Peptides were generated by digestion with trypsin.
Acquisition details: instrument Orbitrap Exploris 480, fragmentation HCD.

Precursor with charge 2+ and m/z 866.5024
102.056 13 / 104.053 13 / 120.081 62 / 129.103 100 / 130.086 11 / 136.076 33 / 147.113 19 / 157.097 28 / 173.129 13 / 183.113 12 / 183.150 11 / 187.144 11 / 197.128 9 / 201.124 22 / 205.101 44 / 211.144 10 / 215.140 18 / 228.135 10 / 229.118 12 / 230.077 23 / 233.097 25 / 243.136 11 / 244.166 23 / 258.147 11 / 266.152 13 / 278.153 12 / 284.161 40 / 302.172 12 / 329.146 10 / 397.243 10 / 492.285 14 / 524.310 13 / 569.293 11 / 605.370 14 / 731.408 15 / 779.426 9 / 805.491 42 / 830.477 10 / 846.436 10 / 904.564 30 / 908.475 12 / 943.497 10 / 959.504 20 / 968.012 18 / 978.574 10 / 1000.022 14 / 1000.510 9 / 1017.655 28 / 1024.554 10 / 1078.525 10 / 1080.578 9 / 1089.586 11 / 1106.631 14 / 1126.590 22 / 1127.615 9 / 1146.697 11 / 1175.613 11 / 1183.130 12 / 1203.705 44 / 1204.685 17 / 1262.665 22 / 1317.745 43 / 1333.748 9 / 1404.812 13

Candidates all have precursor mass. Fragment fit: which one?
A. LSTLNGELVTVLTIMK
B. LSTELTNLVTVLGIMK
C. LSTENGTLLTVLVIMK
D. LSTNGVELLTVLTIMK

Best fit: A

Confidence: 99%
Identified fragments:
129.103	y1-H2O
1203.705	y11
1317.745	y12
805.491	y7
284.161	b3-H2O
904.564	y8
1017.655	y9
201.124	b2
147.113	y1
605.370	y5
492.285	y4
104.053	imm(M)
102.056	imm(E)
173.129	a2
302.172	b3
183.113	b2-H2O
278.153	y2
569.293	b6-NH3
130.086	y1-NH3
1146.697	y10
397.243	b4-H2O
1127.615	b11